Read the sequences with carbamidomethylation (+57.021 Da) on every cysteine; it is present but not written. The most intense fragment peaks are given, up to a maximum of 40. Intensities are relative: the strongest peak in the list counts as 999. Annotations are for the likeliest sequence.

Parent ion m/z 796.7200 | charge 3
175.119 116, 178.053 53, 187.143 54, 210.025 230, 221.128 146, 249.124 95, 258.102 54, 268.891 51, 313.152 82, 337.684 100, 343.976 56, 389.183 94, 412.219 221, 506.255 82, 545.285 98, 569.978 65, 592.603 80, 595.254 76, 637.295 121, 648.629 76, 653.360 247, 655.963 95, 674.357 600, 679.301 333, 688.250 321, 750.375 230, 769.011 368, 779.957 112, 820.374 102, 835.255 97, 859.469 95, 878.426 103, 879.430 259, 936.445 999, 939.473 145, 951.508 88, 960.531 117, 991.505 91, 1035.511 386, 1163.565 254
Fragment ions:
175.119: y1 +R
506.255: y4 +TTE
637.295: y5 +M
750.375: y6 +L
879.430: y7 +E
936.445: y8 +G
1035.511: y9 +V
1163.565: y10 +Q
991.505: y17 2+
249.124: b2 +TF
389.183: b4-H2O
221.128: a2
313.152: int PSQ
412.219: int PSQV
653.360: int PSQVLQ
First choice: TFSAYMPSQVLQVGELMTTER [0.99]
Formula: C104H166N26O34S2; Precursor error: -5.0 ppm; Backbone bonds with an ion: 10 of 20; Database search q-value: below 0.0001; Source protein: Autophagy-related protein 18 (atg-18, O16466); Organism: Caenorhabditis elegans; Precursor neutral mass: 2387.138 Da; Residues whose order the peaks leave open: T1-F2, S3-A4, Y5-L11, T18-E20

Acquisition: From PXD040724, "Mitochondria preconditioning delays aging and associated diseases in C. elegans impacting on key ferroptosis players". Sample species: Caenorhabditis elegans. Sample details: material: whole worms; extract: tryptic digest of worm lysate. The enzyme used for digestion was trypsin. Which instrument? Q Exactive.